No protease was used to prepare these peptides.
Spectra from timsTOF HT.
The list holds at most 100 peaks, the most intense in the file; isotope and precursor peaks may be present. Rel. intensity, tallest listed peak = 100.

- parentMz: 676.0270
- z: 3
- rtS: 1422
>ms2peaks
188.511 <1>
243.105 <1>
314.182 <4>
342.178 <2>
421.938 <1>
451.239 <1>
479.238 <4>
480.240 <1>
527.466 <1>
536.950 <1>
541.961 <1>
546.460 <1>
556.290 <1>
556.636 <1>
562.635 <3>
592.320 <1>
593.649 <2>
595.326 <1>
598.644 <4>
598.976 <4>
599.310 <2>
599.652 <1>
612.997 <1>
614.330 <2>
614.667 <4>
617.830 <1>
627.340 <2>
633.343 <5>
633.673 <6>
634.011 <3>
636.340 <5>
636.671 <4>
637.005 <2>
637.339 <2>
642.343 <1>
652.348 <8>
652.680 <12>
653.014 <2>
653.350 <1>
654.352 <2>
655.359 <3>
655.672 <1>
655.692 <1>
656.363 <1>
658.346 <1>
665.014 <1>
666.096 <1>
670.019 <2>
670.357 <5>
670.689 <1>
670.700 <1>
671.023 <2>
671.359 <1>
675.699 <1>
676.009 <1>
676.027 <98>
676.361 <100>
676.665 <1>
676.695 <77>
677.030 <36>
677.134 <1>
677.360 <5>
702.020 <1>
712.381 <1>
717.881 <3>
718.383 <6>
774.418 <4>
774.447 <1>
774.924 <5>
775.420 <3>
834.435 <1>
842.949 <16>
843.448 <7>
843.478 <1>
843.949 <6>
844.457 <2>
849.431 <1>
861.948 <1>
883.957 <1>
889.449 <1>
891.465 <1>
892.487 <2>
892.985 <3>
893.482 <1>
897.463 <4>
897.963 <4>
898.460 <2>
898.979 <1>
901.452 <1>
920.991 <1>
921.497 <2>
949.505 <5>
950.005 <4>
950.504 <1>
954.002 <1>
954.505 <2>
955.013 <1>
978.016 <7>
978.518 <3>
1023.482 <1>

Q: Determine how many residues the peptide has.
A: 18 amino acid residues.

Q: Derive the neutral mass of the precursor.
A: 2025.059 Da; that is (m/z − 1.00728) times 3.

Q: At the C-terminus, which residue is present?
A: Threonine (T)

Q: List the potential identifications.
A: AGGGVHIQPRYREFPQLT, 0.99

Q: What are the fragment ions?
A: 717.88 y11++, 774.42 y12++, 842.95 y13++, 892.49 y14++, 920.99 y15++, 614.33 y15+++, 949.51 y16++, 633.34 y16+++, 978.02 y17++, 652.35 y17+++, 243.11 b4+, 342.18 b5+, 479.24 b6+, 592.32 b7+, 897.46 b16++, 954.00 b17++, 834.44 y13-NH3++, 314.18 a5+, 451.24 a6+, 670.02 precursor-H2O+++, 670.36 precursor-NH3+++, 676.03 precursor+++, 849.43 internal PRYREF, 480.24 b6+ M+1, 633.67 y16+++ M+1, 634.01 y16+++ M+2, 652.68 y17+++ M+1, 653.01 y17+++ M+2, 653.35 y17+++ M+3, 670.69 precursor-NH3+++ M+1, 671.02 precursor-NH3+++ M+2, 671.36 precursor-NH3+++ M+3, 676.36 precursor+++ M+1, 676.70 precursor+++ M+2, 677.03 precursor+++ M+3, 774.92 y12++ M+1, 775.42 y12++ M+2, 843.45 y13++ M+1, 843.95 y13++ M+2, 844.46 y13++ M+3, 892.99 y14++ M+1, 893.48 y14++ M+2, 897.96 b16++ M+1, 898.46 b16++ M+2, 950.01 y16++ M+1, 950.50 y16++ M+2, 954.51 b17++ M+1, 955.01 b17++ M+2, 978.52 y17++ M+1